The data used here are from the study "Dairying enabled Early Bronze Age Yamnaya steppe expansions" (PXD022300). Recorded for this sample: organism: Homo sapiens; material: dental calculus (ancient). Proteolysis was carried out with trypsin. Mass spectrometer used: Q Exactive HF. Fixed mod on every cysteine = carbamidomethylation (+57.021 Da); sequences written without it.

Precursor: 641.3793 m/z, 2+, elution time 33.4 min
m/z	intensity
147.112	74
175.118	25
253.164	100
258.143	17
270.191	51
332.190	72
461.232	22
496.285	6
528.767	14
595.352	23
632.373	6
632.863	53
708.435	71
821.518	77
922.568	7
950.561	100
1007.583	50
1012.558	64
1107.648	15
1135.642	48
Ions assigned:
y1	147.112
b2-NH3	253.164
y2-NH3	258.143
b2	270.191
y3	332.190
y4	461.232
b4	496.285
b5	595.352
p-H2O 2+	632.373
p-NH3 2+	632.863
b6	708.435
b7	821.518
a8	922.568
b8	950.561
b9	1007.583
y9	1012.558
a10	1107.648
b10	1135.642
Proposed sequence: LRPEVLLEGQK
Assignment confidence: confident
Elemental formula: C57H100N16O17
Calculated mass: 1280.7452 Da
Share of listed intensity explained: 96%
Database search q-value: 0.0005